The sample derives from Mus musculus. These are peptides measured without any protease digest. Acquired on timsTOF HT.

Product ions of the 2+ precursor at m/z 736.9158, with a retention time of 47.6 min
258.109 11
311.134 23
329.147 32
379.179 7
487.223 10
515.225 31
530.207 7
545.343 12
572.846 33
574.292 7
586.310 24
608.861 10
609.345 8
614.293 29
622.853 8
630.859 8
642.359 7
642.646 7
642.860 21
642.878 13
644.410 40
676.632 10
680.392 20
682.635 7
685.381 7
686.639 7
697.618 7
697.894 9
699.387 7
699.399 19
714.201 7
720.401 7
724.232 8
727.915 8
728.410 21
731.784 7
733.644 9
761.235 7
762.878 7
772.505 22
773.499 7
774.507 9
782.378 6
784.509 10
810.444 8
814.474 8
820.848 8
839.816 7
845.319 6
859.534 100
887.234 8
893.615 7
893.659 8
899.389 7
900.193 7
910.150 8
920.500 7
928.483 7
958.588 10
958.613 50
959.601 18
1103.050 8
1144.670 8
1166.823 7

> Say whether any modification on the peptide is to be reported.
Yes. What should be reported: acetylation on the N-terminus.

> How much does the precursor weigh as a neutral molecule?
Multiplying (m/z − 1.00728) by 2 gives a neutral mass of 1471.817 Da.

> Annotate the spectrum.
- y5, 545.343
- y6, 644.410
- y7, 772.505
- y8, 859.534
- y9, 958.613
- y10, 1144.670
- y10(2+), 572.846
- y13(2+), 680.392
- b3, 258.109
- b4, 329.147
- b5, 515.225
- b6, 614.293
- b9, 928.483
- b11(2+), 586.310
- b12(2+), 642.860
- b13(2+), 699.399
- y12-H2O(2+), 642.878
- b4-H2O, 311.134
- parent-H2O(2+), 727.915
- parent-NH3(2+), 728.410

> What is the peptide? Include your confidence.
* (ac)-AGSAWVSKVSRLLG - firm

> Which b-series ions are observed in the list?
b3, b4, b5, b6, b9, b11, b12 and b13.